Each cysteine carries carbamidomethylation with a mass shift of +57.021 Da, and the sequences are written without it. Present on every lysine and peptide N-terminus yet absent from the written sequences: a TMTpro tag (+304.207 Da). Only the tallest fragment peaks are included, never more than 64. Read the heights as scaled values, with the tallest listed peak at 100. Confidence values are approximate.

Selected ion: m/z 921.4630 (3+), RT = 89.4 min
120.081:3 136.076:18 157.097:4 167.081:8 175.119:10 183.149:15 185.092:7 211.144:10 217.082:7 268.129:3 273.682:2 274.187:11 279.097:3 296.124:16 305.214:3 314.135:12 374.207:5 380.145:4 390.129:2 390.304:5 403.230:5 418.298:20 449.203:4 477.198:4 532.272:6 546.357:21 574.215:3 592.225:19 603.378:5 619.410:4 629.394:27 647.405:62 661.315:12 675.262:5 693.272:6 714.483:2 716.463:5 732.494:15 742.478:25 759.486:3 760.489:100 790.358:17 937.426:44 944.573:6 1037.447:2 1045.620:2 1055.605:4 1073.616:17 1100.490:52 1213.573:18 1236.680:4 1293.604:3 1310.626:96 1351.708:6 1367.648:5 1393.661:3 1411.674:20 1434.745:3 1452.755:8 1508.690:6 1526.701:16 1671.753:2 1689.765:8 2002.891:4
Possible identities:
1. IQTLPSEYDTPLYFEEEEVR: 99%
Molecular formula: C119[13C]7H189N25[15N]2O42 | Calculated mass: 2761.3659 Da | Mass error: +0.5 ppm | Intensity explained: 95% | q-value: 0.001 | Protein: Actin-histidine N-methyltransferase (Setd3, G3V6U9) | Protein's organism: Rattus norvegicus | Measured neutral mass: 2761.367 Da
Labelled peaks: 120.08 immonium F | 136.08 immonium Y | 157.10 int. PS-CO | 167.08 int. PS-H2O | 175.12 y1 | 183.15 int. LP-CO | 185.09 int. PS | 211.14 int. LP | 217.08 int. SE | 274.19 y2 | 279.10 int. YD | 296.12 int. PSE-H2O | 305.21 tag ion | 314.14 int. PSE | 374.21 int. PLY | 380.15 int. SEY | 390.30 a1 | 403.23 y3 | 418.30 b1 | 477.20 int. PSEY | 532.27 y4 | 546.36 b2 | 592.23 int. PSEYD | 619.41 a3 | 629.39 b3-H2O | 647.41 b3 | 661.32 y5 | 693.27 int. PSEYDT | 732.49 a4 | 742.48 b4-H2O | 760.49 b4 | 790.36 y6 | 937.43 y7 | 944.57 b6 | 1045.62 a7 | 1055.61 b7-H2O | 1073.62 b7 | 1100.49 y8 | 1213.57 y9 | 1236.68 b8 | 1293.60 y10-NH3 | 1310.63 y10 | 1351.71 b9 | 1393.66 y11-H2O | 1411.67 y11 | 1434.75 b10-H2O | 1452.76 b10 | 1508.69 y12-H2O | 1526.70 y12 | 1671.75 y13-H2O | 1689.77 y13 | 2002.89 y16

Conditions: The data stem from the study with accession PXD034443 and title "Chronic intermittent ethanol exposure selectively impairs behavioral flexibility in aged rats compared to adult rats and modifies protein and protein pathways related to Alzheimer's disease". Sample species: Rattus norvegicus. Conditions of this sample: material: hippocampus; time: young adult (8 weeks old at start); tmt mix: ethanol gavage and water gavage rats; fraction: 14. The protease used was trypsin. The mass spectrometer used for acquisition was Q Exactive HF.